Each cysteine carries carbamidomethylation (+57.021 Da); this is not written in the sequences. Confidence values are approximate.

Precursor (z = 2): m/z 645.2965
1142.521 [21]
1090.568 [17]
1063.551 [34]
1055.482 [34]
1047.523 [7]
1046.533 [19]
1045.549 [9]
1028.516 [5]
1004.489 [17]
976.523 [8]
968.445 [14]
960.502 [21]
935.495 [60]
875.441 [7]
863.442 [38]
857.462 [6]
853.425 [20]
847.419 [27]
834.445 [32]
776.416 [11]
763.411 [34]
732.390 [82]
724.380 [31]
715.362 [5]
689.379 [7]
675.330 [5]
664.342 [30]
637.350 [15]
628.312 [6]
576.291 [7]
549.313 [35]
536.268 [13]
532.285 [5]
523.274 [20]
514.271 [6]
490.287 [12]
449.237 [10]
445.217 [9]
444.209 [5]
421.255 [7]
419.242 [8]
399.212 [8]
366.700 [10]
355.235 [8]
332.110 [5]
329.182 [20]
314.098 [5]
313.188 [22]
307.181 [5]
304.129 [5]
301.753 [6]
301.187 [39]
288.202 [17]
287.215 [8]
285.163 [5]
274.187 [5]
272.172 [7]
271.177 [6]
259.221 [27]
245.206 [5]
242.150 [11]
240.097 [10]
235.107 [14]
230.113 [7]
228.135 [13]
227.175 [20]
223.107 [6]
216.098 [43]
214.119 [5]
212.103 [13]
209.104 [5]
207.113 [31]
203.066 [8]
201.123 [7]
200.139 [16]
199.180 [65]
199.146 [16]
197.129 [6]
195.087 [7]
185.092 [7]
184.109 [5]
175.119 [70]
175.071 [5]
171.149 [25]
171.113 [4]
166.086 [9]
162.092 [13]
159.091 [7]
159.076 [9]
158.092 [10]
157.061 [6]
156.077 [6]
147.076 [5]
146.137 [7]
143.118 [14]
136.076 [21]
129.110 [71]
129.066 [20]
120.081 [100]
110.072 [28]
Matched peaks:
- y1 +R, 175.119
- y2 +I, 288.202
- y3 +M, 419.242
- y4 +A, 490.287
- y5 +F, 637.350
- y6 +S, 724.380
- y7 +E, 853.425
- y8 +D, 968.445
- y9 +S, 1055.482
- y10 +S, 1142.521
- b2 +FS, 235.107
- y1-NH3, 158.092
- y2-NH3, 271.177
- b3-H2O, 304.129
- a2, 207.113
- int. SDE-H2O, 314.098
- int. SDE, 332.110
- imm. F, 120.081
Putative IDs:
1. FSSDESFAMIR, probability 99%
Elemental formula: C56H84N14O19S
Theoretical neutral mass: 1288.5758 Da
Precursor error: +2.1 ppm
Source protein: Succinyl-CoA:3-ketoacid coenzyme A transferase 1, mitochondrial (OXCT1, P55809)
Organism: Homo sapiens

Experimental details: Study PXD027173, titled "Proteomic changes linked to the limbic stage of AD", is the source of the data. The specimen is from Homo sapiens. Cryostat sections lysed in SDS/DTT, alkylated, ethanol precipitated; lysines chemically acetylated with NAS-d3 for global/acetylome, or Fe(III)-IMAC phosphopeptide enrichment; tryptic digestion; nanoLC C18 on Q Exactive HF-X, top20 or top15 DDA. Recorded for this sample: material: brain tissue, entorhinal cortex; clinical group: Alzheimer's disease (Braak stage III-IV); extract: NAS-d3 chemical acetylation, unenriched peptides (global proteome and acetylome). The digest was prepared with trypsin. The fragmentation method was HCD.